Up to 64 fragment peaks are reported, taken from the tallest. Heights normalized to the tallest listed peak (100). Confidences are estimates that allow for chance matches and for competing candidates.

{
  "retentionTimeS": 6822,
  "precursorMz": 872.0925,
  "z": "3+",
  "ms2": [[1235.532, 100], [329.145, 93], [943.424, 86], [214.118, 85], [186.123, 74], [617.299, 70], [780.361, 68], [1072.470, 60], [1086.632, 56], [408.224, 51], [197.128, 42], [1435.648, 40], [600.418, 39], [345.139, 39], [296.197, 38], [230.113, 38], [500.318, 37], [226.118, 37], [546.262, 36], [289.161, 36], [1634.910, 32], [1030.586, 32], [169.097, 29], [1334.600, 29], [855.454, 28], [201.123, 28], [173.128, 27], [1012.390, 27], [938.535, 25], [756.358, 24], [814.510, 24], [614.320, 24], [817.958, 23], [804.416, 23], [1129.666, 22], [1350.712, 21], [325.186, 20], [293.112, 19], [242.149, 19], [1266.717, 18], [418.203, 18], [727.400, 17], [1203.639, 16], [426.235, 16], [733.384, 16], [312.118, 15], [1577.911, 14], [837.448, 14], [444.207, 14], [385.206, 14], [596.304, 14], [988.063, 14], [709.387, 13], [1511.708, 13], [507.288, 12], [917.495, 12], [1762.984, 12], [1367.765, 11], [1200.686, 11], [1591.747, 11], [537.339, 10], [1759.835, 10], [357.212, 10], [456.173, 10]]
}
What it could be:
1. TQDVGLLQPAGVTVYEYYAQENR	very likely, 90%
Calculated monoisotopic mass: 2613.2711 Da; Share of listed intensity explained: 50%; Backbone bonds with an ion: 17 of 22; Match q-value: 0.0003; Source protein: LOW QUALITY PROTEIN: complement C3 (LOC106586139, A0A1S3PMF1); Precursor neutral mass: 2613.256 Da; Residues the ladder does not order: T1-Q2, G5-L6, P9-A10, G11-V12, N22-R23
Peak identities: 1235.532 y9, 329.145 int(AQE), 943.424 y7, 617.299 y5, 780.361 y6, 1072.470 y8, 1435.648 y11, 345.139 b3, 230.113 b2, 226.118 int(PAG), 546.262 y4, 289.161 y2, 1334.600 y10, 855.454 b8, 614.320 b6, 325.186 int(PAGV), 418.203 y3, 727.400 b7, 426.235 int(PAGVT), 837.448 b8-H2O, 444.207 b4, 385.206 int(DVGL), 596.304 b6-H2O, 709.387 b7-H2O, 1591.747 y13, 1759.835 y15, 357.212 int(GVTV), 456.173 int(YEY)

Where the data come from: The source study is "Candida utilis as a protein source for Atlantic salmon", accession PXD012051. Origin (species): Salmo salar. Digestion: trypsin. Spectra from Q Exactive.